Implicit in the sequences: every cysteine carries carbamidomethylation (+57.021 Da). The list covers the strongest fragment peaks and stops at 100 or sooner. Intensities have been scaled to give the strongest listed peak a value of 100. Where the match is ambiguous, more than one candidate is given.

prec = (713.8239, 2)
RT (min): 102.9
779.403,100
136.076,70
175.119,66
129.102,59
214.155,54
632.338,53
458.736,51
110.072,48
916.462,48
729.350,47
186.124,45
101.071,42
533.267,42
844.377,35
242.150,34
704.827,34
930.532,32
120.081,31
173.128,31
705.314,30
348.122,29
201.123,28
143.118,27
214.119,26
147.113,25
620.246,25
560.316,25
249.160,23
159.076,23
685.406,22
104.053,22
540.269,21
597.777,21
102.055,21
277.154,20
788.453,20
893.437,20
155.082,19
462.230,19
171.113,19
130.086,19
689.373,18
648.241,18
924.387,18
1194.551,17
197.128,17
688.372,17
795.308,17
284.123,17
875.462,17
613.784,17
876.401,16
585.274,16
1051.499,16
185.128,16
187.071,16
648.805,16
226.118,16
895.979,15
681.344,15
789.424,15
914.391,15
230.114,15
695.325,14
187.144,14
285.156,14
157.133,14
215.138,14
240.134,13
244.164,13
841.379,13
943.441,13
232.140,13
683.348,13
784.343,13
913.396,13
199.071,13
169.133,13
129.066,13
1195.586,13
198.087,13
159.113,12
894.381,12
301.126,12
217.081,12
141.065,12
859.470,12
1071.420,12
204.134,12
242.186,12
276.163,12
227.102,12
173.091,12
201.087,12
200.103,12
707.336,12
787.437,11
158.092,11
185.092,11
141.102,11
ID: MTDYHFVAASER - secure, 99%
Molecular formula: C62H91N17O20S
Monoisotopic mass: 1425.6347 Da
Precursor mass error: -1.0 ppm
Cleavages seen: 8 of 11
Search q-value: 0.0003
Order taken from the database: M1-T2, A9-E11
Peaks accounted for: 175.119 -> y1, 462.230 -> y4, 533.267 -> y5, 632.338 -> y6, 779.403 -> y7, 916.462 -> y8, 458.736 -> y8++, 540.269 -> y9++, 1194.551 -> y10, 597.777 -> y10++, 348.122 -> b3, 648.241 -> b5, 795.308 -> b6, 894.381 -> b7, 158.092 -> y1-NH3, 620.246 -> a5, 705.314 -> p-NH3++, 230.114 -> internal AAS, 242.150 -> internal VAA, 102.055 -> imm(E), 104.053 -> imm(M), 110.072 -> imm(H), 120.081 -> imm(F), 136.076 -> imm(Y)

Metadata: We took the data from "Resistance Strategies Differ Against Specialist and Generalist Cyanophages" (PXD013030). Experimental condition: organism: Synechococcus; treatment: cyanophage infection. Enzyme: trypsin. Run on Q Exactive, fragmented with HCD.